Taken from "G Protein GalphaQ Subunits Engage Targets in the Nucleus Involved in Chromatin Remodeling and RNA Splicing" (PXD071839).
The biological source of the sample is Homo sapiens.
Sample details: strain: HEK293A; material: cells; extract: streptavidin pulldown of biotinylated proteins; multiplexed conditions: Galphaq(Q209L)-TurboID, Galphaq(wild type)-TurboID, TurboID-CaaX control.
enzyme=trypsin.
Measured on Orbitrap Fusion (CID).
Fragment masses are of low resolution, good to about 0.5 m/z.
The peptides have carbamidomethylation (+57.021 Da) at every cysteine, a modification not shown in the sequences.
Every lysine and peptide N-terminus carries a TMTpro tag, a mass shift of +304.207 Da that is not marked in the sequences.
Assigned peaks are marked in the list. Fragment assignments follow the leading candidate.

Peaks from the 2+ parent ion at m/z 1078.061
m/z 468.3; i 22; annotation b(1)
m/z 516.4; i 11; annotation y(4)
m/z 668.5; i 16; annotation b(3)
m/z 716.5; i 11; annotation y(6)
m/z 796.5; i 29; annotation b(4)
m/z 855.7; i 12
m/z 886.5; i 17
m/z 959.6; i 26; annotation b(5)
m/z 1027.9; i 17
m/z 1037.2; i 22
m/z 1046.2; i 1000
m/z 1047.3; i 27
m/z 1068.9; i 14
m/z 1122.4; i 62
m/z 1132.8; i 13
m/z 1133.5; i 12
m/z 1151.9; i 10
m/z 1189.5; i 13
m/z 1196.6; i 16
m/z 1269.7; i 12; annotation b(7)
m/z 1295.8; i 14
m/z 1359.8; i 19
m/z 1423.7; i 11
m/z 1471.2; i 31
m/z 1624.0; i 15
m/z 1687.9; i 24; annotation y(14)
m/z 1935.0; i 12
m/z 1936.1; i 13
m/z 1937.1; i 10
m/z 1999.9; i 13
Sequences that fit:
#1 YSLQYYM[Oxidation]GLAEELVR (0.90)
Matched intensity: 10%
Backbone bonds with an ion: 7 of 14
From protein: Pyruvate carboxylase, mitochondrial (PC, P11498)
Taxon: Homo sapiens
Neutral mass: 2154.107 Da